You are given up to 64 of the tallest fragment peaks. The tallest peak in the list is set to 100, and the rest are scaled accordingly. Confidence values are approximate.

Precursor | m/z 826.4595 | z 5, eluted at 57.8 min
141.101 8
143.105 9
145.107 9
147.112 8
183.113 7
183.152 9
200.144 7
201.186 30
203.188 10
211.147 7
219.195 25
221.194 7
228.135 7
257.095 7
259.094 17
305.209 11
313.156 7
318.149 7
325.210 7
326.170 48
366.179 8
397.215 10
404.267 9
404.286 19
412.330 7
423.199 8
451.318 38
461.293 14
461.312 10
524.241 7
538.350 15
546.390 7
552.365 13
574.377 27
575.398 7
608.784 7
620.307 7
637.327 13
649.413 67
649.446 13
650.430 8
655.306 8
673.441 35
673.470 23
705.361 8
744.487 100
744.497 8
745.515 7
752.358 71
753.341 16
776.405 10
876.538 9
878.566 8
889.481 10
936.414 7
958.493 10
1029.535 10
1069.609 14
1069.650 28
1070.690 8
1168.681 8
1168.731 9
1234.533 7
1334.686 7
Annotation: 305.209 cleaved tag; 325.210 y3 2+; 326.170 int(PID); 404.286 b1; 423.199 int(FFQ); 451.318 y1; 461.293 b2; 524.241 int(PPGNTG); 546.390 a3; 552.365 y2; 574.377 b3; 649.413 y3; 673.441 b4; 744.487 y4-H2O; 744.497 b5; 876.538 y5; 1069.650 b8; 1070.690 y7-H2O; 1168.731 b9
Sequence: (itraq8)-VGLVAPIDVVVPPGNTGLDPSQTSFFQVLNIPTK(itraq8)
Conf.: strong
Theoretical neutral mass: 4127.3132 Da
Precursor mass error: -12.6 ppm
Intensity explained: 47%
Bond coverage: 11 of 33
Measured neutral mass: 4127.261 Da

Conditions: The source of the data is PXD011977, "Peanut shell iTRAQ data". The sample was prepared from Arachis hypogaea. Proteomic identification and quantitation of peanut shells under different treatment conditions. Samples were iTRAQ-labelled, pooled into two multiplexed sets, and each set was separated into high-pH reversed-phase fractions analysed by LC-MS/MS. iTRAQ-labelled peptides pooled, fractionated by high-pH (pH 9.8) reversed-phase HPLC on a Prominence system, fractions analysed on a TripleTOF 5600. Sample conditions: run type: fraction series; material: shell; extract: high-pH reversed-phase peptide fraction; itraq channels: mixed treatment conditions. The sample was digested using trypsin. The spectra were recorded on TripleTOF 5600.